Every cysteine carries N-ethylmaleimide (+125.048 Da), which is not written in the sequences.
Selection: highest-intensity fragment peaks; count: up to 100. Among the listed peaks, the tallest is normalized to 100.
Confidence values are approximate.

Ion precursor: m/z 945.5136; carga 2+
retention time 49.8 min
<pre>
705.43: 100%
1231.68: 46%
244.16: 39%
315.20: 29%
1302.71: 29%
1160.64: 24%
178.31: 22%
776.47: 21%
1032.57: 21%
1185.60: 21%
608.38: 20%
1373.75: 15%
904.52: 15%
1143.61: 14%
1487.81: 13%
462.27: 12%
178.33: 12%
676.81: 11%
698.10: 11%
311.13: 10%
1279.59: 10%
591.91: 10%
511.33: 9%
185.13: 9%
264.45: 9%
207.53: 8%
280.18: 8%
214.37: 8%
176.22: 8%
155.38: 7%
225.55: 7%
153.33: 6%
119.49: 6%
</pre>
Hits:
1. IAAFNAAAQQQAPPPVAPK (high)
Mods: none
Molecular formula: C86H136N24O24
Calculated mass: 1889.0159 Da
Explained intensity: 74%
Backbone bonds with an ion: 14 of 18
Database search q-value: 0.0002
Annotation:
185.13,b2
244.16,y2
315.20,y3
462.27,PPPVA internal
511.33,y5
608.38,y6
705.43,y7
776.47,y8
904.52,y9
1032.57,y10
1143.61,y11-17
1160.64,y11
1185.60,b12
1231.68,y12
1302.71,y13
1373.75,y14
1487.81,y15

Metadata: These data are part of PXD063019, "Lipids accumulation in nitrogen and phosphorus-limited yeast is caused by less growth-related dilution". The study's record names Yarrowia lipolytica and Rhodotorula toruloides. Experimental condition: strain: IFO0880; material: cells; method: label-free data-dependent acquisition, Orbitrap Fusion Lumos. The proteins were cleaved with trypsin. How were the ions fragmented? By HCD.